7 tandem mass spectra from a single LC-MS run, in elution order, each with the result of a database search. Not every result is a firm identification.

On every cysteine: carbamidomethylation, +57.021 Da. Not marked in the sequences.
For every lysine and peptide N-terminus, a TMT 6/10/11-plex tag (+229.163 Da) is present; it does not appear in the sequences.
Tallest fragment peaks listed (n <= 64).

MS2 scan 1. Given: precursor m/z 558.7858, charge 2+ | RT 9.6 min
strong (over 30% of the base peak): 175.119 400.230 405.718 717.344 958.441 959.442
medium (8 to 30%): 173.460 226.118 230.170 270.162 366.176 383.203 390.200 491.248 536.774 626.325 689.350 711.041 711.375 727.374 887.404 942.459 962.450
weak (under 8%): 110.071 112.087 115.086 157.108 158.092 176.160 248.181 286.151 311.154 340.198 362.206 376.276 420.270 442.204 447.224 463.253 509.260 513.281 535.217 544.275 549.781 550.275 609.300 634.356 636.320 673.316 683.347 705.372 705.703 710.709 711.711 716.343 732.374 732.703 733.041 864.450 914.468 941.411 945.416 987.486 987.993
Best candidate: CTPEPQR (prob. 0.90)
Mods: only the fixed ones
Theoretical neutral mass: 1115.5596 Da
Organism: Homo sapiens
Observed mass: 1115.557 Da
Assignments: 112.087 (immonium R-NH3), 157.108 (y1-H2O), 158.092 (y1-NH3), 175.119 (y1), 226.118 (int(PQ)), 230.170 (tag ion), 286.151 (y2-NH3), 362.206 (a1), 383.203 (y3-NH3), 390.200 (b1), 400.230 (y3), 463.253 (a2), 491.248 (b2), 549.781 (precursor-H2O^2), 550.275 (precursor-NH3^2), 609.300 (y5-NH3), 626.325 (y5), 689.350 (a4), 717.344 (b4), 727.374 (y6), 942.459 (b6)

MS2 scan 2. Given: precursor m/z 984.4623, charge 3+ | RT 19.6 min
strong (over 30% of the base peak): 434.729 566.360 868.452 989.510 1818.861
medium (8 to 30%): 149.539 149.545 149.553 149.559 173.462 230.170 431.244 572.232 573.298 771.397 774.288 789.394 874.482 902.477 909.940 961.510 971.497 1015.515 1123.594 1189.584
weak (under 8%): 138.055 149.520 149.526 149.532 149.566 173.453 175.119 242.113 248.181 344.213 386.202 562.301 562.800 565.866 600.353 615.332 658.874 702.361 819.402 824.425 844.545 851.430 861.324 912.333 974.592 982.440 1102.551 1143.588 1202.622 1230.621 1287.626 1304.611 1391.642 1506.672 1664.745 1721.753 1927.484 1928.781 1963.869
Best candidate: NSPSSSLSPGSGGTDSDSSFPPTPTAER (prob. 0.99)
Mods: only the fixed ones
Theoretical neutral mass: 2950.3631 Da
Organism: Homo sapiens
Observed mass: 2950.365 Da
Assignments: 175.119 (y1), 230.170 (tag ion), 242.113 (int(SPG)), 344.213 (b1), 386.202 (y7^2), 431.244 (b2), 434.729 (y8^2), 573.298 (y5), 615.332 (b4), 702.361 (b5), 771.397 (y7), 789.394 (b6), 851.430 (y8-NH3), 868.452 (y8), 874.482 (a7), 902.477 (b7), 961.510 (a8), 971.497 (b8-H2O), 989.510 (b8), 1015.515 (y9), 1102.551 (y10), 1143.588 (b10), 1189.584 (y11), 1202.622 (a11), 1230.621 (b11), 1287.626 (b12), 1304.611 (y12), 1391.642 (y13), 1506.672 (y14), 1664.745 (y16), 1721.753 (y17)

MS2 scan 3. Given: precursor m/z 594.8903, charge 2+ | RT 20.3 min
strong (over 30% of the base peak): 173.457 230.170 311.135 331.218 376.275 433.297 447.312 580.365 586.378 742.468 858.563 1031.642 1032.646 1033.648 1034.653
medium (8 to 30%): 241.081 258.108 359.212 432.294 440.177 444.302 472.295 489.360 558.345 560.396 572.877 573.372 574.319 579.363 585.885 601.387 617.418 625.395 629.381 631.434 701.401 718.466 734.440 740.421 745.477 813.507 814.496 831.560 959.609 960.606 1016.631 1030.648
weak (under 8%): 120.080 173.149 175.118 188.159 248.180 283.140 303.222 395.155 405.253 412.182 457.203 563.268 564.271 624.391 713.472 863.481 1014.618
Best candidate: TLNAIAK (prob. 0.99)
Mods: only the fixed ones
Theoretical neutral mass: 1187.7644 Da
Organism: Homo sapiens
Observed mass: 1187.766 Da
Assignments: 230.170 (tag ion), 303.222 (a1), 331.218 (b1), 376.275 (y1), 444.302 (b2), 447.312 (y2), 558.345 (b3), 560.396 (y3), 585.885 (precursor-H2O^2), 586.378 (precursor-NH3^2), 601.387 (a4), 629.381 (b4), 631.434 (y4), 742.468 (b5), 745.477 (y5), 813.507 (b6), 858.563 (y6)

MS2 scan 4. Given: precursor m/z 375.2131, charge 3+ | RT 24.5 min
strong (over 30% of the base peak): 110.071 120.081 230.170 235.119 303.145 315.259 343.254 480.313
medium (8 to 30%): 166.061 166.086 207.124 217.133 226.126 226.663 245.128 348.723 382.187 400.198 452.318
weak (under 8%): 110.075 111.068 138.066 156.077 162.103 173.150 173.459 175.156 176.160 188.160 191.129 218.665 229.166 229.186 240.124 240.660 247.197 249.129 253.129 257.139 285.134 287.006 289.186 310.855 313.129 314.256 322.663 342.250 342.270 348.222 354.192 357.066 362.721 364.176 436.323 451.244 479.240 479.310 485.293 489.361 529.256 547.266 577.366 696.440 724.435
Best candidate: IHPGM[Oxidation]APR (prob. 0.75)
Observed mass: 1122.617 Da
Assignments: 110.071 (immonium H), 230.170 (tag ion), 240.660 (b2^2), 289.186 (b3^2), 315.259 (a1), 322.663 (y6^2), 343.254 (b1), 452.318 (a2), 480.313 (b2), 547.266 (y5), 577.366 (b3)

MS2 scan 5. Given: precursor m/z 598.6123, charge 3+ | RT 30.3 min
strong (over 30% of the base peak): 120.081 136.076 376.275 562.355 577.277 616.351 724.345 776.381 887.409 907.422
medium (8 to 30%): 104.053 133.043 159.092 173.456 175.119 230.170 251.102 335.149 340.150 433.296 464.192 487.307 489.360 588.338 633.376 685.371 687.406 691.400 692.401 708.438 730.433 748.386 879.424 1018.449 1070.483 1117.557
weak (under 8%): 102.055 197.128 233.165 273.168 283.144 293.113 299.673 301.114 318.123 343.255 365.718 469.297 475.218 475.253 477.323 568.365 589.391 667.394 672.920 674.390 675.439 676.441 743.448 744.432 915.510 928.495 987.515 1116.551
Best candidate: LGSECMYFLECR (prob. 0.99)
Mods: only the fixed ones
Theoretical neutral mass: 1792.8149 Da
Organism: Homo sapiens
Observed mass: 1792.815 Da
Assignments: 102.055 (immonium E), 104.053 (immonium M), 120.081 (immonium F), 133.043 (immonium C(cam)), 136.076 (immonium Y), 175.119 (y1), 230.170 (tag ion), 318.123 (y2-NH3), 335.149 (y2), 343.255 (b1), 464.192 (y3), 469.297 (b3-H2O), 487.307 (b3), 577.277 (y4), 616.351 (b4), 724.345 (y5), 748.386 (a5), 776.381 (b5), 879.424 (a6), 887.409 (y6), 907.422 (b6), 1018.449 (y7), 1070.483 (b7)
Likely co-fragmented peptide: MNLVGQDEIWK, charge 3, m/z 597.67; its peaks: 376.275 (y1), 475.253 (b2), 562.355 (y2), 588.338 (b3), 675.439 (y3), 687.406 (b4), 744.432 (b5), 987.515 (b7), 1116.551 (b8)

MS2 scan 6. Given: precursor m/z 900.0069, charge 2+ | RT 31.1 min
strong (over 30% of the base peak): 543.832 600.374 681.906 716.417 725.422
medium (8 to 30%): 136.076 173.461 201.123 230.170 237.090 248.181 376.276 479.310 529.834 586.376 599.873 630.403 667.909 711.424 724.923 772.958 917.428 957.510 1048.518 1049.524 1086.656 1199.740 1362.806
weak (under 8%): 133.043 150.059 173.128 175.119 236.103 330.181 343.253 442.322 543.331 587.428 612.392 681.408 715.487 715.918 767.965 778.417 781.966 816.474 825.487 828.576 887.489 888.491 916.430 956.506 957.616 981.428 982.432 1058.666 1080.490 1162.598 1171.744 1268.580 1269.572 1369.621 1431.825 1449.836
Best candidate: KQIEELYSISM (prob. 0.99)
Mods: only the fixed ones
Theoretical neutral mass: 1797.9952 Da
Organism: Homo sapiens
Observed mass: 1797.999 Da
Assignments: 136.076 (immonium Y), 150.059 (y1), 173.128 (int(SI-CO)), 201.123 (int(SI)), 230.170 (tag ion), 237.090 (y2), 543.832 (b5^2), 587.428 (b1), 600.374 (b6^2), 681.906 (b7^2), 715.487 (b2), 716.417 (b8-H2O^2), 725.422 (b8^2), 772.958 (b9-H2O^2), 781.966 (b9^2), 816.474 (b10-H2O^2), 825.487 (b10^2), 828.576 (b3), 957.616 (b4), 1058.666 (a5), 1086.656 (b5), 1171.744 (a6), 1199.740 (b6), 1362.806 (b7), 1431.825 (b8-H2O), 1449.836 (b8)

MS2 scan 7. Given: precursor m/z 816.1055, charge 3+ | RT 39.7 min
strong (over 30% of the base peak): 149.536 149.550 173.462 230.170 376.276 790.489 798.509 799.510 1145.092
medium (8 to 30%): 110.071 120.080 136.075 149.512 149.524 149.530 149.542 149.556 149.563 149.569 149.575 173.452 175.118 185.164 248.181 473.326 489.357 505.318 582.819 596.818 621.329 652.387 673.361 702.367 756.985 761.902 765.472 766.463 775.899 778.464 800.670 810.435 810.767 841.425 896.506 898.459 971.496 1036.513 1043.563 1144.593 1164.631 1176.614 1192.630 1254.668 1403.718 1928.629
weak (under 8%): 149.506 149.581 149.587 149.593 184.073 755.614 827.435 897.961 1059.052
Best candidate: YVRPGGGFEPNFMLFEK (prob. 0.90)
Mods: only the fixed ones
Theoretical neutral mass: 2445.2921 Da
Organism: Homo sapiens
Observed mass: 2445.295 Da
Assignments: 120.080 (immonium F), 136.075 (immonium Y), 230.170 (tag ion), 376.276 (y1), 505.318 (y2), 596.818 (b9^2), 652.387 (y3), 702.367 (b11^2), 765.472 (y4), 775.899 (b12^2), 810.435 (precursor-NH3^3), 810.767 (precursor-NH3^3 isotope), 841.425 (b13^2), 896.506 (y5), 897.961 (b14^2), 898.459 (b14^2 isotope), 971.496 (b15^2), 1043.563 (y6), 1164.631 (a9), 1192.630 (b9), 1254.668 (y8), 1403.718 (b11)

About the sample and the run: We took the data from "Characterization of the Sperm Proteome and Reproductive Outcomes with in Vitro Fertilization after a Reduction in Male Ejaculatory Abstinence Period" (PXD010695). Organism(s): Homo sapiens. Sample details: material: sperm from semen; clinical group: normal. The peptides come from proteins digested with trypsin. Run on Orbitrap Fusion, fragmented with HCD.